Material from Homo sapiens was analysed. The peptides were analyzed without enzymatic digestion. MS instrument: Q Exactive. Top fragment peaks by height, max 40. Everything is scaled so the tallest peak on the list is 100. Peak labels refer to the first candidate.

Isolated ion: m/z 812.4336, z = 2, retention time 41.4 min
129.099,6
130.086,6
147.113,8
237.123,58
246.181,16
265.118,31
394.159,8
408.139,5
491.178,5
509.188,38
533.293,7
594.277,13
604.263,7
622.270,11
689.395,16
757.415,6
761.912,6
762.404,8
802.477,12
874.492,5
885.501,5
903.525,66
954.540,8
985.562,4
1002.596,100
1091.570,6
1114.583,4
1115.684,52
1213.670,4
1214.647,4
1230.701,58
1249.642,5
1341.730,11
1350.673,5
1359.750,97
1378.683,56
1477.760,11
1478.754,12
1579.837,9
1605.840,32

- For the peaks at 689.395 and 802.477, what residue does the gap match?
  Here the gap is 113.082, a match for leucine or isoleucine (L/I) with its residue mass of 113.084.

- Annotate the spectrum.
  147.113 y1+
246.181 y2+
533.293 y5+
689.395 y6+
802.477 y7+
903.525 y8+
1002.596 y9+
1115.684 y10+
1230.701 y11+
1359.750 y12+
761.912 y13++
265.118 b2+
394.159 b3+
509.188 b4+
622.270 b5+
1091.570 b9+
1249.642 b11+
1378.683 b12+
1477.760 b13+
130.086 y1-NH3+
985.562 y9-NH3+
1213.670 y11-NH3+
1341.730 y12-H2O+
491.178 b4-H2O+
604.263 b5-H2O+
237.123 a2+
594.277 a5+
408.139 YED internal
1478.754 b13+ M+1

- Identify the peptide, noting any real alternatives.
  TYEDIVTLRTGEVK
Reliability: 99%

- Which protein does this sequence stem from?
  B-cell antigen receptor complex-associated protein beta chain (CD79B, P40259), residues 206 to 219.

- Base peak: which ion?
  m/z 1002.596: y9+, the last 9 residues (VTLRTGEVK), charge 1+.